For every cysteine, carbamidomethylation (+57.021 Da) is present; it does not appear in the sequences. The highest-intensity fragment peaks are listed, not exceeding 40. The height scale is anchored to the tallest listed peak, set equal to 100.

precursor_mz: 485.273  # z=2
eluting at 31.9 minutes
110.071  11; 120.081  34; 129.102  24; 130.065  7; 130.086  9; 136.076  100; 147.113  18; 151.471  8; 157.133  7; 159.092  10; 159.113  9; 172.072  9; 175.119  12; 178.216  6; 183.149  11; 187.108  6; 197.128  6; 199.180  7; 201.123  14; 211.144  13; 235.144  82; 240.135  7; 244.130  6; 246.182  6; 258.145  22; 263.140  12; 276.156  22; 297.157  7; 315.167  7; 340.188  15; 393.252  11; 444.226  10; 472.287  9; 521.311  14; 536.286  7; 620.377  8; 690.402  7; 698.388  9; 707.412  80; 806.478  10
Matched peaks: {"y(1) +K": 147.113, "y(2) +V": 246.182, "y(3) +F": 393.252, "y(5) +GA": 521.311, "y(6) +V": 620.377, "y(7) +S": 707.412, "y(8) +V": 806.478, "b(2) +YV": 263.140, "y(1)-H2O": 129.102, "y(1)-NH3": 130.086, "a(2)": 235.144, "VS-CO internal": 159.113, "VS internal": 187.108, "SVG internal": 244.130, "SVGA internal": 315.167, "immonium F": 120.081, "immonium Y": 136.076}
Proposed sequence: YVSVGAFVK
Match probability: 99%
Modifications: none
Monoisotopic mass: 968.5331 Da
Bonds covered: 7 of 8
Source protein: Transmembrane protein 222 (TMEM222, Q9H0R3)
Protein positions: 178-186

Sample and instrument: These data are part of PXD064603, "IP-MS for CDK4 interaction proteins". Sample: Homo sapiens. Recorded for this sample: strain: HEK-293T; material: cells; genotype: Flag-CDK4 overexpression; treatment: anti-Flag immunoprecipitation; time: 48 h after transfection; extract: Flag M2-agarose pull-down, SDS-PAGE. The digestion used trypsin. Acquisition: HCD on Orbitrap Fusion Lumos.